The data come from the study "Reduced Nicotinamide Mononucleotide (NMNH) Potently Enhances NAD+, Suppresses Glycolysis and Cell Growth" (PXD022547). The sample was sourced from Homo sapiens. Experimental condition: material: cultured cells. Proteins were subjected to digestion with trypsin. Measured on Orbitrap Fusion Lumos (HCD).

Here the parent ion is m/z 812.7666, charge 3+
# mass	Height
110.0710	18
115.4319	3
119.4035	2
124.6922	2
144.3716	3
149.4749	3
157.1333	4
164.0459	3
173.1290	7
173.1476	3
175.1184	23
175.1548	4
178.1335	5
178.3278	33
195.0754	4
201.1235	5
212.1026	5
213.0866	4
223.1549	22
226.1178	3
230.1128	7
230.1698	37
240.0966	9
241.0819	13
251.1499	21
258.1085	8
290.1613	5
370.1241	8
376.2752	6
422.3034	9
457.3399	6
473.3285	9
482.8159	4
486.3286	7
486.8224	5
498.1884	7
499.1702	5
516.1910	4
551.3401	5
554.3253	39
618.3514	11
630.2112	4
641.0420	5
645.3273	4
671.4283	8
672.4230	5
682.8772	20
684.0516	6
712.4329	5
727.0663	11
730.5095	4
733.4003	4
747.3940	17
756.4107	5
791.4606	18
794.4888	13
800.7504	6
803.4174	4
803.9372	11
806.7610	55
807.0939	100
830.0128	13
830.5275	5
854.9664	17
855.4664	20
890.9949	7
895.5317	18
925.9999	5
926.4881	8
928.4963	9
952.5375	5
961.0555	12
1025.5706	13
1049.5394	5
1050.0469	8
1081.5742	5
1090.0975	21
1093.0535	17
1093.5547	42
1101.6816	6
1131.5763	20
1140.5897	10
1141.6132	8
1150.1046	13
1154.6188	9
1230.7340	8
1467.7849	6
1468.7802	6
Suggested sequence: QEEEMMAK[+229.1629]EEELVK[+229.1629]VR, probability 99%
Chemical formula: C98[13C]8H180N24[15N]2O34S2; Backbone bonds with an ion: 13 of 15; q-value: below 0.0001
What each peak is:
precursor-NH3+++	807.0939
precursor-H2O+++	806.7610
cleaved tag	230.1698
y1	175.1184
y14++	1090.0975
b15++	1131.5763
y11++	895.5317
y9++	794.4888
y10++	830.0128
b2-NH3	241.0819
y13++	1025.5706
y12++	961.0555
y14+++	727.0663
y5++	422.3034
y15++	1154.6188
b2-H2O	240.0966
b2	258.1085
b3-NH3	370.1241
y8	1230.7340
a2	230.1128
b4-H2O	498.1884
y13+++	684.0516
y7	1101.6816
y6++	486.8224
y12-NH3++	952.5375
y7++	551.3401
b4-NH3	499.1702
y14-NH3++	1081.5742
y4	730.5095
b4	516.1910
b5-NH3	630.2112